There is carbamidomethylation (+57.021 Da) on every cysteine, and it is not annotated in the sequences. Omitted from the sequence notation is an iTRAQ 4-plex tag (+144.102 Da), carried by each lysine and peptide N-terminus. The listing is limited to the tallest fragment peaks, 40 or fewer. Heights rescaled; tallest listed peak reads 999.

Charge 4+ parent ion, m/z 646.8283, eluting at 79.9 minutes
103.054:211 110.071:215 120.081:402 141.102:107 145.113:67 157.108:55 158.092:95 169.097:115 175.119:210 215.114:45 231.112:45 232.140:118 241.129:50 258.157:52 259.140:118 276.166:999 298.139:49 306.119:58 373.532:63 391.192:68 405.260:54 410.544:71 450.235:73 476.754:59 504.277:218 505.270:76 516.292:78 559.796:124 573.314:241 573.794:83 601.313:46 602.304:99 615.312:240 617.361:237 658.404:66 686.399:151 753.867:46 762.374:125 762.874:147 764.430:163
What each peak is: 175.12 [y1 +R], 276.17 [y2 +T], 391.19 [y3 +D], 504.28 [y4 +I], 617.36 [y5 +I], 764.43 [y6 +F], 516.29 [b4], 573.31 [b5 +G], 686.40 [b6 +L], 476.75 [b8++ +HE], 505.27 [b9++ +G], 573.79 [b10++ +H], 762.37 [b13++ +TFE], 157.11 [y1-H2O], 158.09 [y1-NH3], 258.16 [y2-H2O], 259.14 [y2-NH3], 615.31 [b11-H2O++], 753.87 [b13-NH3++], 658.40 [a6], 141.10 [PA-CO internal], 169.10 [PA internal], 298.14 [EPA internal], 110.07 [immonium H], 120.08 [immonium F], 762.87 [b13++ isotope]
Peptide: VSGQGLHEGHTFEPAEFIIDTR (confidence 0.99)
PTMs: only the fixed ones | Precursor error: +0.1 ppm | Intensity explained: 80% | Protein: Filamin-A (FLNA, P21333) | Taxon: Homo sapiens | Measured neutral mass: 2583.284 Da

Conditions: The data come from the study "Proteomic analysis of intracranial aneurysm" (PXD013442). Source species: Homo sapiens. The study examines the proteomic basis of intracranial aneurysm formation, rupture and subsequent cerebral vasospasm. Pooled brain vessel tissue and serum from three patient subgroups with intracranial aneurysm and a control group without cerebrovascular disorder were compared by iTRAQ labelling, with each run holding all four groups. Sample conditions: material: brain vessel tissue; groups in itraq mix: control and three intracranial aneurysm subgroups (pooled). Cleaved with trypsin. Instrument: LTQ Orbitrap (fragmentation by HCD).